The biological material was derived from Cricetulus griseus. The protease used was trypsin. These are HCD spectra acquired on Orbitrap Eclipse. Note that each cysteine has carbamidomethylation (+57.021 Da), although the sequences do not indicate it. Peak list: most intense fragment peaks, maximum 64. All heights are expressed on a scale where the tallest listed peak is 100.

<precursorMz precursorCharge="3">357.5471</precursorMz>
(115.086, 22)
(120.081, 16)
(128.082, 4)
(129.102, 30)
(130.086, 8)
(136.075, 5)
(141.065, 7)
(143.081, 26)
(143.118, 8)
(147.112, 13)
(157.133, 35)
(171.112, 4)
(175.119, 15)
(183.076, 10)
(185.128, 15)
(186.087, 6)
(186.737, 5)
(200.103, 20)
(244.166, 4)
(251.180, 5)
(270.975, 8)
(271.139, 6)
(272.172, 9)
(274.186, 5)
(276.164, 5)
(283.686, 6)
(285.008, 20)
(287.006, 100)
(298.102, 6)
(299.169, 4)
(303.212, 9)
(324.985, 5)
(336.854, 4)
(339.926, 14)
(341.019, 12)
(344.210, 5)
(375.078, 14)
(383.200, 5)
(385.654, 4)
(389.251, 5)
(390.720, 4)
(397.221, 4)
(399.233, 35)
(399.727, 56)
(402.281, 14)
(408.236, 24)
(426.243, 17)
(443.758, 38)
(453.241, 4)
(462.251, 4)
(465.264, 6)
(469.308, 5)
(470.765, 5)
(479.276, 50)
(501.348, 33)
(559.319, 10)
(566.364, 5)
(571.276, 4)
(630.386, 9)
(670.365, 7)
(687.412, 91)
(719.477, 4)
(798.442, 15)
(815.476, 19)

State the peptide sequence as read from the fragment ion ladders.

Precursor at m/z 357.5471 and 3+, hence neutral mass 1069.619 Da.

y ions: C-terminus first, starting mass water plus a proton (19.018):
y1 147.112: +128.094 = K
y2 303.212: +156.100 = R
y3 402.281: +99.069 = V
y4 501.348: +99.067 = V
y5 630.386: +129.038 = E
y6 687.412: +57.026 = G
y7 815.476: +128.064 = Q
Difference between MH+ and the last y ion: 255.15 = a gap, perhaps R + V

These singly charged ions give only part of the sequence: [255.15 Da]QGEVVRK.

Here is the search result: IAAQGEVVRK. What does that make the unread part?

IAA weighs 255.158, for the gap of 255.15.
The peptide's calculated mass is 1069.624 Da.

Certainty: very strong, 99%
Annotation:
mz,ion
115.086,int. AA-CO
129.102,y1-H2O
130.086,y1-NH3
143.081,int. AA
147.112,y1
157.133,a2
185.128,b2
186.087,int. QG
200.103,int. AQ
251.180,y4++
271.139,int. AAQ
303.212,y2
344.210,y6++
399.233,y7-H2O++
399.727,y7-NH3++
402.281,y3
408.236,y7++
443.758,y8++
470.765,y9-NH3++
479.276,y9++
501.348,y4
630.386,y5
687.412,y6
798.442,y7-NH3
815.476,y7